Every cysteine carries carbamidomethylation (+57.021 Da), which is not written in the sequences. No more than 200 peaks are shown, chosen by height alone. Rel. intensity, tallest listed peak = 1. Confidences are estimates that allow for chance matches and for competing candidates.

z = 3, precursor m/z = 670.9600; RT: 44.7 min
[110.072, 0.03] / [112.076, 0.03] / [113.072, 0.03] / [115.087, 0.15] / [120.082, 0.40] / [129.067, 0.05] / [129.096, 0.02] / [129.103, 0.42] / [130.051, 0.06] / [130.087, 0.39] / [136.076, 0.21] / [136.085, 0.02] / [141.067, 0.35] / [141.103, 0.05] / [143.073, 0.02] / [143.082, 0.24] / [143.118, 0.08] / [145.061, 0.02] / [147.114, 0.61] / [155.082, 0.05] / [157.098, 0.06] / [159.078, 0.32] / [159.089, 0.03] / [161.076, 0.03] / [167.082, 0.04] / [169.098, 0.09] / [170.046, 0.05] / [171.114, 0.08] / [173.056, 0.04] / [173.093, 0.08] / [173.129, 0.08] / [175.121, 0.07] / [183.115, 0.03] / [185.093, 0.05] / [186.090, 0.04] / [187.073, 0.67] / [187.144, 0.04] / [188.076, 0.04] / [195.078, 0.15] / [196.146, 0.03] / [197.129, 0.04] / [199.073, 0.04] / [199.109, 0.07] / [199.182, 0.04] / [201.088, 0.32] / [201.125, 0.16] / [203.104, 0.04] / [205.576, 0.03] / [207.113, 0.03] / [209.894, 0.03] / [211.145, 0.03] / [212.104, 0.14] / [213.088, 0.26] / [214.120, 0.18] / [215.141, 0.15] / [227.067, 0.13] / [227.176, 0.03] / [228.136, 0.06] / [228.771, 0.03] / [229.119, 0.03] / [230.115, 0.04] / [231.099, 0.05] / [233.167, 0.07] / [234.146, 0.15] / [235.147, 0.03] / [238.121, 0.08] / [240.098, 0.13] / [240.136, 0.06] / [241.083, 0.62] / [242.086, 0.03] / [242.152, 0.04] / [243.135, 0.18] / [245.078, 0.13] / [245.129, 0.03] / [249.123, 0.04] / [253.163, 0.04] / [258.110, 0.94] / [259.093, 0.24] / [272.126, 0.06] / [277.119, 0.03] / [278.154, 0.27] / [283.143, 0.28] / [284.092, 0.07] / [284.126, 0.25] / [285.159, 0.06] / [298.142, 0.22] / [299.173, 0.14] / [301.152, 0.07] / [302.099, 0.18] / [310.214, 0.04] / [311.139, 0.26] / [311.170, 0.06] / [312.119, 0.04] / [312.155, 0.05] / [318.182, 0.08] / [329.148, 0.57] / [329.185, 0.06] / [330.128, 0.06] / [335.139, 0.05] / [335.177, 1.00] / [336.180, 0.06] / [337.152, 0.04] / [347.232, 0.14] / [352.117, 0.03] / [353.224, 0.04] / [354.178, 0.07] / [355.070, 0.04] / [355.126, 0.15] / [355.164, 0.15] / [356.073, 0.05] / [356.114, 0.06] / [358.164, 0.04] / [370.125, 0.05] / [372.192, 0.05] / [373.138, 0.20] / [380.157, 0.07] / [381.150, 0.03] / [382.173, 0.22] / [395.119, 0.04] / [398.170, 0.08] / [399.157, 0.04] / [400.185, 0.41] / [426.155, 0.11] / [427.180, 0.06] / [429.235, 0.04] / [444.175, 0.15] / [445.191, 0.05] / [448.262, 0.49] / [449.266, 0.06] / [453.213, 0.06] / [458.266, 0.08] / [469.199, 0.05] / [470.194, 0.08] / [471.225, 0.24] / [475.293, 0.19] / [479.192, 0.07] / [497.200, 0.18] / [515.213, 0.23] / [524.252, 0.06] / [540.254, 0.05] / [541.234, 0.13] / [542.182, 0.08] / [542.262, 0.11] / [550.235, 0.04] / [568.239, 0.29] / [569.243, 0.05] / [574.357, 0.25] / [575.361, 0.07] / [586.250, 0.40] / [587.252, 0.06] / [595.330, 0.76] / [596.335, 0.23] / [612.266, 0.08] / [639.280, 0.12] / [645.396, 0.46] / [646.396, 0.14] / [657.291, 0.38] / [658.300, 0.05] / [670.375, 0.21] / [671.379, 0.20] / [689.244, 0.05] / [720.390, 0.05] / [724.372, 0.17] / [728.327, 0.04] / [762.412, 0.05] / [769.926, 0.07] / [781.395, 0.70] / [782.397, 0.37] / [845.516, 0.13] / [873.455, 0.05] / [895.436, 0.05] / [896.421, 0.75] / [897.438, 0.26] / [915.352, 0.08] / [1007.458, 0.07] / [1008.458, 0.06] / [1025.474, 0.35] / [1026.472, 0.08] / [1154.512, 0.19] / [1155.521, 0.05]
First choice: ADAADAAAAEEEDGEFLGMK (high, 99%)
Molecular formula: C83H127N21O35S | Mass error: +2.9 ppm | Explained intensity: 60% | Bond coverage: 18 of 19 | Taxon: Homo sapiens
Explained peaks:
* 115.087 = internal AA-CO
* 120.082 = imm F
* 129.103 = y1-H2O
* 130.087 = y1-NH3
* 143.082 = internal AA
* 143.118 = internal LG-CO
* 145.061 = internal DG-CO
* 147.114 = y1
* 159.078 = a2
* 171.114 = internal LG
* 173.056 = internal DG
* 173.093 = internal AE-CO
* 187.073 = b2
* 188.076 = b2 M+1
* 201.088 = internal AE
* 214.120 = internal AAA
* 227.067 = internal ED-H2O
* 230.115 = a3
* 231.099 = internal EE-CO
* 240.098 = b3-H2O
* 241.083 = internal EE-H2O
* 242.086 = internal EE-H2O M+1
* 245.078 = internal ED
* 249.123 = internal EF-CO
* 258.110 = b3
* 259.093 = internal EE
* 272.126 = internal AAE
* 277.119 = internal EF
* 278.154 = y2
* 284.092 = internal EDG-H2O
* 285.159 = internal AAAA
* 301.152 = a4
* 302.099 = internal EDG
* 311.139 = b4-H2O
* 318.182 = internal FLG
* 329.148 = b4
* 335.177 = y3
* 336.180 = y3 M+1
* 354.178 = y6-NH3^2
* 373.138 = internal DAAD
* 444.175 = b5
* 448.262 = y4
* 449.266 = y4 M+1
* 497.200 = b6-H2O
* 515.213 = b6
* 568.239 = b7-H2O
* 569.243 = b7-H2O M+1
* 586.250 = b7
* 587.252 = b7 M+1
* 595.330 = y5
* 596.335 = y5 M+1
* 639.280 = b8-H2O
* 657.291 = b8
* 724.372 = y6
* 728.327 = b9
* 781.395 = y7
* 782.397 = y7 M+1
* 896.421 = y8
* 1007.458 = y9-H2O
* 1008.458 = y9-H2O M+1
* 1025.474 = y9
* 1026.472 = y9 M+1
* 1154.512 = y10
* 1155.521 = y10 M+1

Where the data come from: The biological source of the sample is Homo sapiens. Tandem mass spectra were obtained by HCD.